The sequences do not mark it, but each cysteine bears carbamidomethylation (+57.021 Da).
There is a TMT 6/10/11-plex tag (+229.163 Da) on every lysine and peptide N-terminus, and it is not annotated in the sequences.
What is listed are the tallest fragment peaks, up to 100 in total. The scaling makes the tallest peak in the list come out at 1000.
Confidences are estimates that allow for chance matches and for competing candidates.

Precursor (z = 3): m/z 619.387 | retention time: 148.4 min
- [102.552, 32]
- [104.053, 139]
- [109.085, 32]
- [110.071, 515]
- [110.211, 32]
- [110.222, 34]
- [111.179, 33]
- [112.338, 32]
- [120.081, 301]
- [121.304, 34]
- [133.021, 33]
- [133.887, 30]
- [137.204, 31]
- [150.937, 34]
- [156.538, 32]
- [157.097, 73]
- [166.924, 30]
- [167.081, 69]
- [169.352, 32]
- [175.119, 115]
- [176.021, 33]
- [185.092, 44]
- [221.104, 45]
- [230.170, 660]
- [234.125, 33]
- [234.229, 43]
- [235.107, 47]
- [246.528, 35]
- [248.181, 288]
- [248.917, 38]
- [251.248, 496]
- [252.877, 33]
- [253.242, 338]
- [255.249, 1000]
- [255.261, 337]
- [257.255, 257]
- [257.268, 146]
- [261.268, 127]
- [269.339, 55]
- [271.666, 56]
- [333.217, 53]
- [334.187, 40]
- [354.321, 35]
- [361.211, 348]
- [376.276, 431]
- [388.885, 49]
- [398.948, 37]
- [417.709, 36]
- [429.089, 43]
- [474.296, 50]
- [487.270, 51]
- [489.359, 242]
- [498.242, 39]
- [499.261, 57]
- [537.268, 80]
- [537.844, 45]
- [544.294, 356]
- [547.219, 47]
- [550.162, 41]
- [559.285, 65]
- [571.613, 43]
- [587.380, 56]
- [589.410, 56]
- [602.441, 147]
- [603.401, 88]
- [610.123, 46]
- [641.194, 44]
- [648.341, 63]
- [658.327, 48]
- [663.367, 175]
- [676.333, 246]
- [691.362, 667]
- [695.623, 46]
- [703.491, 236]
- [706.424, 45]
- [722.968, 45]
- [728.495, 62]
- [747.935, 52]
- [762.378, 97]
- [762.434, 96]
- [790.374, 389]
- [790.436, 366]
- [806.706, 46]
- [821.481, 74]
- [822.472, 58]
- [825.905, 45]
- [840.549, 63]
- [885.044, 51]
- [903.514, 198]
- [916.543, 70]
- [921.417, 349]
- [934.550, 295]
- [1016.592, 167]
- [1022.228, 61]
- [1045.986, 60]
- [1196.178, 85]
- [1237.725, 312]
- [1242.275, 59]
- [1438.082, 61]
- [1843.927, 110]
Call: EQGFVLLHTLLK
Certainty: 99%
Formula: C82[13C]8H148N18[15N]2O21
Calculated mass: 1855.1337 Da
Explained intensity: 35%
Observed mass: 1855.139 Da
Order not fixed by the main ion series: E1-Q2
Peak assignments:
376.276 → y1 +K
489.359 → y2 +L
602.441 → y3 +L
703.491 → y4 +T
840.549 → y5 +H
487.270 → b2 +EQ
544.294 → b3 +G
691.362 → b4 +F
790.436 → b5 +V
903.514 → b6 +L
1016.592 → b7 +L
663.367 → a4
762.434 → a5
110.071 → imm H
120.081 → imm F
230.170 → intact tag
Probably co-isolated: MPSMNMPSFNLK/3 at m/z 619.00, with y3 603.401, b4 676.333, b5 790.374, b6 921.417, y6 934.550

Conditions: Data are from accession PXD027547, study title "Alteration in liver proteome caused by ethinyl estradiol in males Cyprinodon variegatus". This sample is of Cyprinodon variegatus origin. Sample details: run type: fraction series; material: liver; sex: male; TMT mix: 5 ethinyl estradiol 100 ng/L pools and 5 solvent control (DMSO) pools; time: 7 days exposure. Peptides were produced with trypsin as the protease. Run on LTQ Orbitrap Elite.